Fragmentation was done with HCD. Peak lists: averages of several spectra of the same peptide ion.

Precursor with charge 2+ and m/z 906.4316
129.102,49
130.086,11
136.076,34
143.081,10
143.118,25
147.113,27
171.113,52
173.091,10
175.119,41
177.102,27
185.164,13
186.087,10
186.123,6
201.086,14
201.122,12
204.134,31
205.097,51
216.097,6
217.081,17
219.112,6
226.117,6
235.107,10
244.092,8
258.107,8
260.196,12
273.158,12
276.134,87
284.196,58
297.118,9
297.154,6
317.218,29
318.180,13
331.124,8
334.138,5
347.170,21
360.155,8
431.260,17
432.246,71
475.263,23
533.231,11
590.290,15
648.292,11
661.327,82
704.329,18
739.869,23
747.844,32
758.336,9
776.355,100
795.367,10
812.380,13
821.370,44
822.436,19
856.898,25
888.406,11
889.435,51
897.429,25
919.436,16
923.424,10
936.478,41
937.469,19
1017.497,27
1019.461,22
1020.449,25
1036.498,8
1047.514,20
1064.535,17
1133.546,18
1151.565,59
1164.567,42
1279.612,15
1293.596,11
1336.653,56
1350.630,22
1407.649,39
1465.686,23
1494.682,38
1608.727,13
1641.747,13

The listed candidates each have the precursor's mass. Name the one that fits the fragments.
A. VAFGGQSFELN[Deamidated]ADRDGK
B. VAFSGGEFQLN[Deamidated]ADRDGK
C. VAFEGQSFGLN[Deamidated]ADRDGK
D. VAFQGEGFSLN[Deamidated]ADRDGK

Answer: B
Matched b and y ions by option: 18 for A, 24 for B, 18 for C and 18 for D.

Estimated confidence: very high
Identified fragments:
129.10  y1-H2O
130.09  y1-NH3
143.12  a2
147.11  y1
171.11  b2
186.12  y2-H2O
204.13  y2
219.11  int(AF)
235.11  int(FS)
244.09  int(GGE)
276.13  int(FQ)
318.18  b3
331.12  int(SGGE)
334.14  int(GEF)
475.26  y4
590.29  y5
648.29  b7
661.33  y6
704.33  y13++
747.84  y14++
758.34  y7-H2O
776.36  y7
795.37  b8
812.38  y15-H2O++
821.37  y15++
856.90  y16++
889.44  y8
897.43  parent-H2O++
923.42  b9
1017.50  y9
1164.57  y10
1293.60  y11
1350.63  y12
1407.65  y13
1494.68  y14
1608.73  b15
1641.75  y15